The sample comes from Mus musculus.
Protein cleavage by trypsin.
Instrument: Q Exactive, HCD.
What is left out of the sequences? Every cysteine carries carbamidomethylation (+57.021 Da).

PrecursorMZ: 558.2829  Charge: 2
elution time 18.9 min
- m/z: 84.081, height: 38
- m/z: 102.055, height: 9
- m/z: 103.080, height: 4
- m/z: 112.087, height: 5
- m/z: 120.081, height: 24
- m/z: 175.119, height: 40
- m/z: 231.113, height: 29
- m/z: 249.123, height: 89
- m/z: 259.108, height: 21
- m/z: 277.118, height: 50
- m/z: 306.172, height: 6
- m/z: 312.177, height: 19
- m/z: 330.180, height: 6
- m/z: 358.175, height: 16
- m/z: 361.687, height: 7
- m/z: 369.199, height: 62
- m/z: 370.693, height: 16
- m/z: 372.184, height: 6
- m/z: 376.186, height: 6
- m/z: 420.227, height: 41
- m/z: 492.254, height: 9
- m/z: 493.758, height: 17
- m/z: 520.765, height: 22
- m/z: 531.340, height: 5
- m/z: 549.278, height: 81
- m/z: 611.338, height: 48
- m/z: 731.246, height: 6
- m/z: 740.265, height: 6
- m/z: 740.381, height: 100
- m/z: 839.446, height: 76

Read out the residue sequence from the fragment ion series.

Precursor neutral mass is 1114.551 Da (m/z 558.2829, charge state 2+).

y ladder (C-terminus first), start = water + proton (19.018):
y1 175.119: +156.101 = R
y2 312.177: +137.058 = H
y3 369.199: +57.022 = G
y 611.338: +242.139 = maybe E + L/I, or K + N; order not shown
y 740.381: +129.043 = E
y 839.446: +99.065 = V
The last y ion falls 276.11 short of MH+, which corresponds to maybe E + F; order not shown

b ions in order from the N-terminus, measured from a proton (1.007):
b2 277.118: +276.111 = maybe E + F; order not shown
b3 376.186: +99.068 = V

What the steps support is [276.111 Da]VE[242.139 Da]GHR; they leave the rest open.

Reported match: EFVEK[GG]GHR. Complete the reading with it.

EF weighs 276.111, for the gap of 276.111.
K[GG] weighs 242.138, for the gap of 242.139.
Peptide mass: 1114.552 Da (calculated).

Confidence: 99%
Peak labels: 102.055 a1, 112.087 imm. R-NH3, 120.081 imm. F, 175.119 y1, 249.123 a2, 259.108 b2-H2O, 277.118 b2, 306.172 y4++, 312.177 y2, 358.175 b3-H2O, 361.687 y5-H2O++, 369.199 y3, 370.693 y5++, 372.184 EK[GG] internal, 376.186 b3, 420.227 y6++, 493.758 y7++, 549.278 parent-H2O++, 611.338 y4, 740.381 y5, 839.446 y6